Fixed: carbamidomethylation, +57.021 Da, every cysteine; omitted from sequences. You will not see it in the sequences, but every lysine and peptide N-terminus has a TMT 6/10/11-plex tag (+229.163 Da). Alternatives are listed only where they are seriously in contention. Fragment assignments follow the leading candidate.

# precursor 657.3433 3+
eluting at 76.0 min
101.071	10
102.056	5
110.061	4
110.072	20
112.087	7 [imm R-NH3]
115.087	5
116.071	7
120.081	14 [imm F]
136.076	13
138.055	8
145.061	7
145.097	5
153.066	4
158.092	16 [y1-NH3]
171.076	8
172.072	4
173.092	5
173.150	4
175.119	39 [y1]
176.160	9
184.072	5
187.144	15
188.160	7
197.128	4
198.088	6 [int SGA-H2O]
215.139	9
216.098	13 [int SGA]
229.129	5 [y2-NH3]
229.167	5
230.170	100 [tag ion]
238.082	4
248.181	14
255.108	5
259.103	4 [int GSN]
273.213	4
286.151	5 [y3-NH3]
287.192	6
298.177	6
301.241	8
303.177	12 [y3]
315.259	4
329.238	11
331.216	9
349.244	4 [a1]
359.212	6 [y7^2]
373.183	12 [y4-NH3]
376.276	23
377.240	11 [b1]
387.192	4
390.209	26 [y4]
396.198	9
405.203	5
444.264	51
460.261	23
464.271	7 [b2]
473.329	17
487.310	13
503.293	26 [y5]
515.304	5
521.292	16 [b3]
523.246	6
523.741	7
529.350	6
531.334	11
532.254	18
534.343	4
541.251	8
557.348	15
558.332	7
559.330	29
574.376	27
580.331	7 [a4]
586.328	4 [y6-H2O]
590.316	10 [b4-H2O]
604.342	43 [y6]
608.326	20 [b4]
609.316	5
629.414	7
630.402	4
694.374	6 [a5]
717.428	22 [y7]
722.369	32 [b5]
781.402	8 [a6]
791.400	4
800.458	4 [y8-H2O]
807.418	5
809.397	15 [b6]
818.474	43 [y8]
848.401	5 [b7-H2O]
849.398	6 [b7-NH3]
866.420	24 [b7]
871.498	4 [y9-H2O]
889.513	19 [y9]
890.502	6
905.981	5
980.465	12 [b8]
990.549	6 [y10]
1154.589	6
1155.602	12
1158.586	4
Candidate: FSGSNSGNTATLTISGAR
How sure: 99%
Modifications: only the fixed ones
Molecular formula: C79[13C]4H137N24[15N]O30
Calculated mass: 1969.0068 Da
Precursor mass error: +0.7 ppm
Bonds covered: 16 of 17
Order not fixed by the main ion series: G16-A17

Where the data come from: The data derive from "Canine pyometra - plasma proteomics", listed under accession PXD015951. Taxon: Canis lupus familiaris. Sample details: material: blood plasma. Protease: trypsin. Run on Q Exactive Plus.